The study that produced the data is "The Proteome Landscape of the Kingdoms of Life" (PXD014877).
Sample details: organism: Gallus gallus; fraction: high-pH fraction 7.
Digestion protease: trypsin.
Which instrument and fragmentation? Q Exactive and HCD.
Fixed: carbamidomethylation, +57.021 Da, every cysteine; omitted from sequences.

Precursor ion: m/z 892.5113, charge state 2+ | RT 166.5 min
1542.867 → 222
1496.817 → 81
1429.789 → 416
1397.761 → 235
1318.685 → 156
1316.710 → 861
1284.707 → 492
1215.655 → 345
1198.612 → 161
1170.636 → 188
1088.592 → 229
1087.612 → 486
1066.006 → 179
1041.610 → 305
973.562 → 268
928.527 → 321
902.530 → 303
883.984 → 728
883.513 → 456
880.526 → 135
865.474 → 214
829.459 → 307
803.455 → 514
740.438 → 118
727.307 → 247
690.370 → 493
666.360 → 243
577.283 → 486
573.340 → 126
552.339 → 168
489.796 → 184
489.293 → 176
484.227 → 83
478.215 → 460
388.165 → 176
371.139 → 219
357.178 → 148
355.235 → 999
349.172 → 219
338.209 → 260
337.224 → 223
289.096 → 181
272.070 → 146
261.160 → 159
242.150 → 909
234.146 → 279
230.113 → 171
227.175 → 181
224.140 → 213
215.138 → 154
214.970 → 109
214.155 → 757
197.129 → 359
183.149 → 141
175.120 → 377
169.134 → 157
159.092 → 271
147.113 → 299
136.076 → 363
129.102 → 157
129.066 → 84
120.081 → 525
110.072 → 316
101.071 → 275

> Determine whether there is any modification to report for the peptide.
No, there is none to report.

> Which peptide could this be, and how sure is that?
{"QLLLTQNAVIIVEDSK": "99%"}

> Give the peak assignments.
b3 = 355.24 | b2 = 242.15 | y12 = 1316.71 | a2 = 214.16 | y7 = 803.46 | y6 = 690.37 | y10 = 1087.61 | y5 = 577.28 | y4 = 478.22 | precursor-H2O(2+) = 883.51 | y13 = 1429.79 | internal LT-H2O = 197.13 | y11 = 1215.66 | y8 = 902.53 | y1 = 147.11 | y2 = 234.15 | a1 = 101.07 | y9 = 973.56 | b3-NH3 = 338.21 | b3-H2O = 337.22 | y14 = 1542.87 | y3 = 349.17 | b8-NH3 = 865.47 | b2-H2O = 224.14 | internal LL = 227.18 | internal TQ = 230.11 | b5-NH3 = 552.34 | y1-H2O = 129.10 | internal LT = 215.14
Further peaks fit a co-eluting peptide: QCVINELVQQGLEVR, charge 2, m/z 892.97; its peaks: y1 = 175.12 | b2 = 289.10 | b3 = 388.17 | y5 = 573.34 | y7 = 829.46 | y8 = 928.53 | y9 = 1041.61